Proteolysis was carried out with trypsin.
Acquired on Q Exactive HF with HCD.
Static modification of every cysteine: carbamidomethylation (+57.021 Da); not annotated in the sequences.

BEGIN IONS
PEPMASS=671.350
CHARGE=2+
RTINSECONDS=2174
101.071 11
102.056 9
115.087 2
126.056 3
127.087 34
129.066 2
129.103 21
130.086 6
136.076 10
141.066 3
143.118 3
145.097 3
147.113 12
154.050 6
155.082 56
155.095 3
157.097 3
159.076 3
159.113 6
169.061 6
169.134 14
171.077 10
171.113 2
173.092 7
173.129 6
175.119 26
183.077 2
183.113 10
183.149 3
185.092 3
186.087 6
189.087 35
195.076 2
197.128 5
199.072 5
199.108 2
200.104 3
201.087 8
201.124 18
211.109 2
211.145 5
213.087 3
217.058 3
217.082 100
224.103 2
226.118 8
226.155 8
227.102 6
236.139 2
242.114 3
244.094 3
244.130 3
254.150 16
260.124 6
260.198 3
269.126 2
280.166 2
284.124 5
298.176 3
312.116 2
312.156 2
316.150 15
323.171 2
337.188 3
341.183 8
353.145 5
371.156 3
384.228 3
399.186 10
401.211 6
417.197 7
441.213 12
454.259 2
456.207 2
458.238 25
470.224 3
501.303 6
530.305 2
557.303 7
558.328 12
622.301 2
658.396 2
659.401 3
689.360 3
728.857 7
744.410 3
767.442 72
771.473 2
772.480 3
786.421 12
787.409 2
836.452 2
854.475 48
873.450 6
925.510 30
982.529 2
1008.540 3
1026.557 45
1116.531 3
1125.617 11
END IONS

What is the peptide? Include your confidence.
  SEVTASPLVGPER, secure

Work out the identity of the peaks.
imm E 102.056 | internal-GP-CO 127.087 | internal-VG-CO 129.103 | internal-AS-H2O 141.066 | internal-TA-CO 145.097 | internal-GP 155.082 | internal-VG 157.097 | internal-AS 159.076 | internal-TA 173.092 | internal-VT-CO 173.129 | y1 175.119 | internal-VT-H2O 183.113 | internal-PL-CO 183.149 | internal-SP 185.092 | a2 189.087 | b2-H2O 199.072 | internal-PE-CO 199.108 | internal-VT 201.124 | internal-PL 211.145 | b2 217.082 | internal-PE 227.102 | internal-TAS-H2O 242.114 | internal-VGP 254.150 | internal-TAS 260.124 | internal-SPL-H2O 280.166 | internal-GPE 284.124 | internal-SPL 298.176 | b3 316.150 | y7^2+ 384.228 | b4-H2O 399.186 | y3 401.211 | b4 417.197 | y4-NH3 441.213 | y9-H2O^2+ 454.259 | y4 458.238 | b5-H2O 470.224 | y5 557.303 | y7 767.442 | y8-H2O 836.452 | y8 854.475 | y9 925.510 | y10-H2O 1008.540 | y10 1026.557 | y11 1125.617